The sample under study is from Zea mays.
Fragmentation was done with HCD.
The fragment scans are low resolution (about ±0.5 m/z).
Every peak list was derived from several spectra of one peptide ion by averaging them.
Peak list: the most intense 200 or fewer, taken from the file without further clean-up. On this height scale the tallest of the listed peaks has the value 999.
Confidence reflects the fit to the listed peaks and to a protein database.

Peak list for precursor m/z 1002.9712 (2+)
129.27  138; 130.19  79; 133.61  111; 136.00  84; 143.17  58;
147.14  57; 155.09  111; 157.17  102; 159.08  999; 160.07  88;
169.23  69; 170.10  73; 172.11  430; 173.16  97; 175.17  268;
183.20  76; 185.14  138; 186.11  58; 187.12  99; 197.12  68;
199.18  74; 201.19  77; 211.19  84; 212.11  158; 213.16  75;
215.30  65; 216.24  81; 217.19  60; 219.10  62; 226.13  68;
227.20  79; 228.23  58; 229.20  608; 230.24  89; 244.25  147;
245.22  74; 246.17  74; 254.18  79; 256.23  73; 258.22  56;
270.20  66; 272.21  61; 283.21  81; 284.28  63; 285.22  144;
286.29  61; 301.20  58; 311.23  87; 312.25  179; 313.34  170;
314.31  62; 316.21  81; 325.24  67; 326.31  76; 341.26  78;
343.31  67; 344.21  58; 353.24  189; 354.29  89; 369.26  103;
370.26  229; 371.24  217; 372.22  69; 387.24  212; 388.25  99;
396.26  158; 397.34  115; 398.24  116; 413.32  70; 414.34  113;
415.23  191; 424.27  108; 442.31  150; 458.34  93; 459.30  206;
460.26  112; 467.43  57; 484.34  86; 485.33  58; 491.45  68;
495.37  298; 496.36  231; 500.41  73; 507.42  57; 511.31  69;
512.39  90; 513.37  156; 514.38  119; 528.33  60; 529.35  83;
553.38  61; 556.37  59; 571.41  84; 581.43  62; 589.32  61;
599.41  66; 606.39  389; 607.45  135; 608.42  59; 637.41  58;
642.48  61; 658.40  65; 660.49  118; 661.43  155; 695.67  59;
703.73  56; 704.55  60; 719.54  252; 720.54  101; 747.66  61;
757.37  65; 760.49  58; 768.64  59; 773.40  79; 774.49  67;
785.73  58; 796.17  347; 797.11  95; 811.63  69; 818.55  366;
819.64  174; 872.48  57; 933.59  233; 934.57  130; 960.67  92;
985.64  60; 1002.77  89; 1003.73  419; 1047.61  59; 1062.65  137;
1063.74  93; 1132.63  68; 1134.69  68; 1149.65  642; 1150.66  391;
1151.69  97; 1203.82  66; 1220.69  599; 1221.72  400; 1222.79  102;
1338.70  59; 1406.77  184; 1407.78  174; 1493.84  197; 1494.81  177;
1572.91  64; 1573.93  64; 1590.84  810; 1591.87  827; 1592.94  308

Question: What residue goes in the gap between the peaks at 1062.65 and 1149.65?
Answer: The step is 87.00; serine (S) has residue mass 87.03 and matches it.

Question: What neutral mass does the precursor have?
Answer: 2003.928 Da. Working: subtract the proton mass 1.00728 from the m/z, then multiply by 2.

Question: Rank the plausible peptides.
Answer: NGGWPSWASEDVIFFHR (confident)

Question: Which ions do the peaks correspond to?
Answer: 155.09: b2-NH3; 157.17: y1-H2O; 159.08: immonium W; 172.11: b2; 175.17: y1; 201.19: a3; 211.19: b3-H2O; 212.11: b3-NH3; 229.20: b3; 312.25: y2; 387.24: a4; 398.24: b4-NH3; 415.23: b4; 442.31: y3-NH3; 459.30: y3; 484.34: a5; 512.39: b5; 571.41: a6; 581.43: b6-H2O; 589.32: y4-NH3; 599.41: b6; 606.39: y4; 607.45: y4 M+1; 719.54: y5; 720.54: y5 M+1; 757.37: a7; 796.17: y13^2+; 818.55: y6; 819.64: y6 M+1; 933.59: y7; 934.57: y7 M+1; 1062.65: y8; 1063.74: y8 M+1; 1132.63: y9-NH3; 1149.65: y9; 1150.66: y9 M+1; 1220.69: y10; 1221.72: y10 M+1; 1406.77: y11; 1407.78: y11 M+1; 1493.84: y12; 1494.81: y12 M+1; 1572.91: y13-H2O; 1573.93: y13-H2O M+1; 1590.84: y13; 1591.87: y13 M+1

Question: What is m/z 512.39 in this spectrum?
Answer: m/z 512.39 represents b5, namely the first 5 residues (NGGWP), charge 1+.

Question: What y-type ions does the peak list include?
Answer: y1, y2, y3, y4, y5, y6, y7, y8, y9, y10, y11, y12 and y13.

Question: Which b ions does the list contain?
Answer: b2, b3, b4, b5 and b6.